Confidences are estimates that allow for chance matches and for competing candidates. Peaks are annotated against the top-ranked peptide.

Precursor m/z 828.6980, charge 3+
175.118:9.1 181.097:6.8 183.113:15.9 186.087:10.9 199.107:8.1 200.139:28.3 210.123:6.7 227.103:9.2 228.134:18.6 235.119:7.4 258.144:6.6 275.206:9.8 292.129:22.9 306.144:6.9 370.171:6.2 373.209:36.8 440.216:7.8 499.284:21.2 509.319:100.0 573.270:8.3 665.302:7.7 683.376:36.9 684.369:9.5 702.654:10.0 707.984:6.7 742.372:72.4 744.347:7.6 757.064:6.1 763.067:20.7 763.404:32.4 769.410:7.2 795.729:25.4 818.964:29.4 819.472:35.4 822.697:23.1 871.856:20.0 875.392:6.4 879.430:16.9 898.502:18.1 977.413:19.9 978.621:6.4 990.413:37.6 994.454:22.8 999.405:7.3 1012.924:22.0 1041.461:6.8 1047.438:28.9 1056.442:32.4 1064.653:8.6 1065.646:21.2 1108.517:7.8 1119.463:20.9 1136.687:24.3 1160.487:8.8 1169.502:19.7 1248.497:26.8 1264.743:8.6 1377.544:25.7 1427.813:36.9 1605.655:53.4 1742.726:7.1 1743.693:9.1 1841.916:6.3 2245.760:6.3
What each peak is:
  373.209 y3+ +PEK
  742.372 y7+
  879.430 y8+ +H
  440.216 y8++
  994.454 y9+ +D
  744.347 b6+
  875.392 b7+ +M
  990.413 b8+ +D
  1119.463 b9+ +E
  1248.497 b10+ +E
  1377.544 b11+ +E
  1605.655 b13+ +LD
  1742.726 b14+ +H
  871.856 b14++
  977.413 b16++ +PN
  1012.924 b17++ +A
  1056.442 b18++ +S
  1169.502 b20++ +PE
  258.144 y2-H2O+
  235.119 b4-NH3++
  1047.438 b18-H2O++
  1160.487 b20-H2O++
  822.697 parent-H2O+++
  186.087 int(NA)
  199.107 int(PE-CO)
  227.103 int(PE)
  370.171 int(PNAS)
Assignment: (ac)-SSLREEMDEEELDHPNASPEK 0.99
Modified residues: acetylation on the N-terminus | Error: -1.5 ppm | Share of listed intensity explained: 47% | Precursor neutral mass: 2483.072 Da

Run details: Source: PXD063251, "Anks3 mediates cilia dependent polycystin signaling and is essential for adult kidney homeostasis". The sample under study is from Mus musculus. Sample conditions: strain: Pkd1 flox/flox; Pax8rtTA; TetOCre; material: primary kidney cell culture; extract: anti-Anks3 immunoprecipitate, 75 kDa gel band. Digestion protease: trypsin. Mass spectrometer used: Q Exactive Plus.